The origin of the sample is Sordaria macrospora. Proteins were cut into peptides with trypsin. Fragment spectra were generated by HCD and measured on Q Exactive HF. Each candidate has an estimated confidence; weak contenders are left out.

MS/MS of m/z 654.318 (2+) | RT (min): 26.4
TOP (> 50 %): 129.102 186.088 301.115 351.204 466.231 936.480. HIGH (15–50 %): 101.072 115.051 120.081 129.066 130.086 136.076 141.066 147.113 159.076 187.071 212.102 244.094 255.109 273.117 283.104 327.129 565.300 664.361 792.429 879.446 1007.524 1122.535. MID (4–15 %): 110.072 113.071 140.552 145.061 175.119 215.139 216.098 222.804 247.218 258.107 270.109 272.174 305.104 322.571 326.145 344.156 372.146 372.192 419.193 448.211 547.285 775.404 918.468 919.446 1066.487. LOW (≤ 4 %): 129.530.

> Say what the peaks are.
y1 at 147.11, y3 at 351.20, y4 at 466.23, y5 at 565.30, y6 at 664.36, y7 at 792.43, y9 at 936.48, y10 at 1007.52, y11 at 1122.54, b2 at 115.05, b3 at 186.09, b4 at 301.12, y1-18 at 129.10, y1-17 at 130.09, y5-18 at 547.29, y7-17 at 775.40, y9-18 at 918.47, y9-17 at 919.45, b4-18 at 283.10, int GA at 129.07, int GS at 145.06, int AN[+0.9840]-28 at 159.08, int AN[+0.9840] at 187.07, int SQ at 216.10, int GAN[+0.9840] at 244.09, int AN[+0.9840]A at 258.11, int AGSQ at 344.16, int VDGF at 419.19, Imm-Q at 101.07, Imm-F at 120.08

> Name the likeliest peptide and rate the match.
GGAN[+0.9840]AGSQVVDGFK
Match probability: 99%

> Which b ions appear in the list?
b2, b3 and b4.